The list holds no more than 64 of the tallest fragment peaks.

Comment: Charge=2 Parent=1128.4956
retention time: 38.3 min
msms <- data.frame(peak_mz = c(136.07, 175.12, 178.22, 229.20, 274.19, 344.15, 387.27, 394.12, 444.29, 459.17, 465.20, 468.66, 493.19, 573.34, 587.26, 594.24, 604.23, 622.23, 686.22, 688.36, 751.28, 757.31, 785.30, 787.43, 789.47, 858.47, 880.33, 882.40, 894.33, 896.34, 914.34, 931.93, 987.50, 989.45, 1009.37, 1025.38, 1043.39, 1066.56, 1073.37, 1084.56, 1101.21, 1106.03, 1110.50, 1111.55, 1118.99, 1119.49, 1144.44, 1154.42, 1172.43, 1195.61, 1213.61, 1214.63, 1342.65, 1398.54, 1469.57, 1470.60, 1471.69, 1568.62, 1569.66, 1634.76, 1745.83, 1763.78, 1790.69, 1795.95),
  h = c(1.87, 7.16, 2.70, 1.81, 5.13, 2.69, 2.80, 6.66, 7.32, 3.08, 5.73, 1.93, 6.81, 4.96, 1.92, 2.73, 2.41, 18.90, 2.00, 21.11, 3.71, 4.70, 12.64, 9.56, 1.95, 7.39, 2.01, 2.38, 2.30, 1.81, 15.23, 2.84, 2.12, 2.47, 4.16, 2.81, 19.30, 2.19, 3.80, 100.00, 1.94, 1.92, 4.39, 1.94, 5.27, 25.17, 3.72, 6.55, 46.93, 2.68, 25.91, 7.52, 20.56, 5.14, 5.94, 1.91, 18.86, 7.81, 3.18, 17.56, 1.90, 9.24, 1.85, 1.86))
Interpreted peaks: y1 +R (175.12) | y2 +V (274.19) | y3 +L (387.27) | y4 +G (444.29) | y5 +E (573.34) | y6 +D (688.36) | y7 +V (787.43) | y8 +A (858.47) | y9 +E (987.50) | y10 +P (1084.56) | y11 +E (1213.61) | y12 +E (1342.65) | y13 +E (1471.69) | y14 +Y (1634.76) | y15 +E (1763.78) | y15++ (882.40) | y16++ +V (931.93) | y17++ +D (989.45) | b3 +YDD (394.12) | b4 +V (493.19) | b5 +E (622.23) | b6 +Y (785.30) | b7 +E (914.34) | b8 +E (1043.39) | b9 +E (1172.43) | b11 +PE (1398.54) | b12 +A (1469.57) | b13 +V (1568.62) | y10-H2O (1066.56) | y11-H2O (1195.61) | b5-H2O (604.23) | b7-H2O (896.34) | b8-H2O (1025.38) | b9-H2O (1154.42) | a4 (465.20) | a5 (594.24) | a6 (757.31) | a9 (1144.44) | precursor-H2O++ (1119.49) | internal DVE (344.15) | internal DDVE (459.17) | imm(Y) (136.07)
Match: YDDVEYEEEPEAVDEGLVR
Posterior probability: 0.99
Other contenders: nothing close
Elemental formula: C97H142N22O40; Theoretical neutral mass: 2254.9754 Da; Backbone bonds with an ion: 17 of 18; Measured neutral mass: 2254.977 Da; Residues the ladder does not order: Y1-D2

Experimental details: Recorded for this sample: run type: standard. MS2 fragmentation method: HCD. Source: synthetic peptides.